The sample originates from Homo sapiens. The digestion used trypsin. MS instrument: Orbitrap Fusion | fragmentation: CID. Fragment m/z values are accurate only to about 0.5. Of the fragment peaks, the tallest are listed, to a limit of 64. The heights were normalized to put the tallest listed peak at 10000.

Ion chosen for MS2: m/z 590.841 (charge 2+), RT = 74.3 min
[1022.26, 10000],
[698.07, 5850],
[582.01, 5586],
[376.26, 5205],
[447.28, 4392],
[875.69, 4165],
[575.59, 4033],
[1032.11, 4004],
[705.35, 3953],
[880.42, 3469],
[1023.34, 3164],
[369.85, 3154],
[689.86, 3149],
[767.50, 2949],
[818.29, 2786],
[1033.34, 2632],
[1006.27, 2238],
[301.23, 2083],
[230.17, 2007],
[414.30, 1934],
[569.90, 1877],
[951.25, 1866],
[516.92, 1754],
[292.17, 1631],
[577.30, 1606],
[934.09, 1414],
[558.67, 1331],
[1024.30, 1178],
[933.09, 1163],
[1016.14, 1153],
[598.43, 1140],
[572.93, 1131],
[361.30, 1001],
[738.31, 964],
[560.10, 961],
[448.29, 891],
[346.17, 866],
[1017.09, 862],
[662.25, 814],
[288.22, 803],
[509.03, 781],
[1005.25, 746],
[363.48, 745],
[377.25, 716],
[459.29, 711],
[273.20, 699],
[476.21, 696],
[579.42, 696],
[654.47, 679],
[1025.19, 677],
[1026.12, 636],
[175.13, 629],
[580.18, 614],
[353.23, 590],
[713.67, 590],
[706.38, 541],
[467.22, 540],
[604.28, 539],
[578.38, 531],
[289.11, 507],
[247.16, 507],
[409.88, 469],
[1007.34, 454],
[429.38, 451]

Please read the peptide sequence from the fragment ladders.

The 2+ precursor at m/z 590.841 corresponds to a neutral mass of 1179.667 Da.

y series (read from the C-terminus; start 19.018, water plus a proton):
y1 175.13: +156.11 = R
y 476.21: +301.08 = maybe D + W; order not shown
y 604.28: +128.07 = Q
y 767.50: +163.22 = Y
y 880.42: +112.92 = L/I
Beyond the last y ion, up to the whole peptide (MH+): 300.25 = A with the terminal +229.16

Reading the b ions from the N-terminus, with a proton (1.007) as the start:
b1 301.23: +300.22 = A with the terminal +229.16
b2 414.30: +113.07 = L/I
b3 577.30: +163.00 = Y
b4 705.35: +128.05 = Q
b5 818.29: +112.94 = L/I
b6 875.69: +57.40 = G
b7 1006.27: +130.58 = M
Gap between the last b ion and the whole peptide (MH+, less water): 156.39 = R

The matched peptide is [+229.1629]-ALYQLGMR, calculated mass 1179.664 Da. Telling L from I takes more than these masses.

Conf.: 99%
Explained peaks: 582.01 precursor-H2O²⁺, 875.69 b6, 705.35 b4, 880.42 y7, 767.50 y6, 818.29 b5, 1006.27 b7, 301.23 b1, 414.30 b2, 577.30 b3, 346.17 y3-NH3, 288.22 y2-H2O, 459.29 y4-NH3, 273.20 a1, 476.21 y4, 175.13 y1, 706.38 b4 isotope, 604.28 y5, 578.38 b3 isotope, 1007.34 b7 isotope